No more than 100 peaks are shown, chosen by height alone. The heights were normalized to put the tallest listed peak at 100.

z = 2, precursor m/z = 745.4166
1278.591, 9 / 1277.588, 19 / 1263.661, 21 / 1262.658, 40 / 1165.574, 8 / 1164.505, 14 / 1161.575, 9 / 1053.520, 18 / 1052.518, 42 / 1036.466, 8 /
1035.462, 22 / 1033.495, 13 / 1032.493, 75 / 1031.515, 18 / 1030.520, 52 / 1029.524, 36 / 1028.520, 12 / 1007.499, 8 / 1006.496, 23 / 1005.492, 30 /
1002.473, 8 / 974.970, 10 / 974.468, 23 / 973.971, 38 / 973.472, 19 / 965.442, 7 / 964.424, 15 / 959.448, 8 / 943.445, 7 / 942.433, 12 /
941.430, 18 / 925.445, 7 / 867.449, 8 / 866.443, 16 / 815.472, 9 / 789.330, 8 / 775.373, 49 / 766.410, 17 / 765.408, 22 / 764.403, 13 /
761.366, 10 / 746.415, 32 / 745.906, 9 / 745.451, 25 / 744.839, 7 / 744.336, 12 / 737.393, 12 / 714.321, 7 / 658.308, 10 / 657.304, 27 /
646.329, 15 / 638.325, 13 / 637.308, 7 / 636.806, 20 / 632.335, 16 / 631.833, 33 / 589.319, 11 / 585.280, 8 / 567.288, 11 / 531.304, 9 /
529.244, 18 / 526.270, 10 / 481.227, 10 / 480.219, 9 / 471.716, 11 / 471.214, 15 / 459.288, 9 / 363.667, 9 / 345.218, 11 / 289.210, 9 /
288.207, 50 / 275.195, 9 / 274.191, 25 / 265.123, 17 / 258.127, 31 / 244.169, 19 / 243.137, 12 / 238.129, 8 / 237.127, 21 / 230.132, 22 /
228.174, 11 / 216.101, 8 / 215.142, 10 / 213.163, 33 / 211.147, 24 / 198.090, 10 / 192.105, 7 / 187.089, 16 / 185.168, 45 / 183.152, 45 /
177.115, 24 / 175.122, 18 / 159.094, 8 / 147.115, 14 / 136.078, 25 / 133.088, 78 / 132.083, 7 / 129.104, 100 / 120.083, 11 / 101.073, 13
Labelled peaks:
147.115 → y1
567.288 → y4
638.325 → y5
737.393 → y6
866.443 → y7
1052.518 → y8
1262.658 → y10
631.833 → y10++
228.174 → b2
129.104 → y1-H2O
211.147 → b2-NH3
101.073 → Imm-Q
136.078 → Imm-Y
159.094 → Imm-W
632.335 → y10++ iso1
867.449 → y7 iso1
1053.520 → y8 iso1
1263.661 → y10 iso1
Assignment: KVPIWEVAYQEK (prob. 99%)
Molecular formula: C71H108N16O19
Theoretical neutral mass: 1488.7977 Da
Share of listed intensity explained: 22%
Measured neutral mass: 1488.819 Da
Residues the ladder does not order: K1-V2, P3-I4, Y9-E11

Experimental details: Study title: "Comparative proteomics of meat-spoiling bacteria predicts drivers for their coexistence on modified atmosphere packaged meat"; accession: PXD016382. Recorded for this sample: material: bacterial cells; medium: meat simulation medium; time: exponential growth phase. Digestion of the proteins employed trypsin. Data were collected with HCD fragmentation on Q Exactive HF-X.